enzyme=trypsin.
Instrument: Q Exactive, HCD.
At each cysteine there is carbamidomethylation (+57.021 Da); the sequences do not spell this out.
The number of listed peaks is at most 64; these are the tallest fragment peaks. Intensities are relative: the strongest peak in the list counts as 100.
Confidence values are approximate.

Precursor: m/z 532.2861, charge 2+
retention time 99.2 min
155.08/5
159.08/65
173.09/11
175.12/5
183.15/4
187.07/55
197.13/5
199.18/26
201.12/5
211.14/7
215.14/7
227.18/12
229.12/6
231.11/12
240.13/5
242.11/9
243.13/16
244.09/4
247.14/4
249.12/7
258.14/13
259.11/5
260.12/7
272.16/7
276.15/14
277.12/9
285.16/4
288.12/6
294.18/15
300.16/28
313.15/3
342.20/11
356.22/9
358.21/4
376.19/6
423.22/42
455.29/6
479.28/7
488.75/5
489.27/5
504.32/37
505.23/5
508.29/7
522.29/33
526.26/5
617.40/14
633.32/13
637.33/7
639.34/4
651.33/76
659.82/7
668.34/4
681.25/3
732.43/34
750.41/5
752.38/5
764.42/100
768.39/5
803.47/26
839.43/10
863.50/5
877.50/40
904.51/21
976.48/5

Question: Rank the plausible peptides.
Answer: {"GEIIEVFEK": "99%"}

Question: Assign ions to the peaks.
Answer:
159.08: a2+
187.07: b2+
199.18: II-CO internal
201.12: EV-CO internal
215.14: EI-CO internal
227.18: II internal
229.12: EV internal
243.13: EI internal
247.14: VF internal
249.12: FE-CO internal
258.14: y2-H2O+
259.11: FE-H2O internal
272.16: a3+
276.15: y2+
277.12: FE internal
300.16: b3+
342.20: IEV internal
356.22: EII internal
376.19: EVF internal
423.22: y3+
455.29: IIEV internal
489.27: IEVF internal
505.23: EVFE internal
522.29: y4+
633.32: y5-H2O+
651.33: y5+
764.42: y6+
877.50: y7+

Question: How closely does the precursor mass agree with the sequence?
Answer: We calculate m/z 532.2871, so the error is -2.0 ppm.

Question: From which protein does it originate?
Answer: 5-methyltetrahydropteroyltriglutamate--homocysteine methyltransferase (metE, O67606), residues 673 to 681.

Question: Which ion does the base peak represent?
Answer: The annotation at m/z 764.42 is y6+, which stands for the last 6 residues (IEVFEK), charge 1+.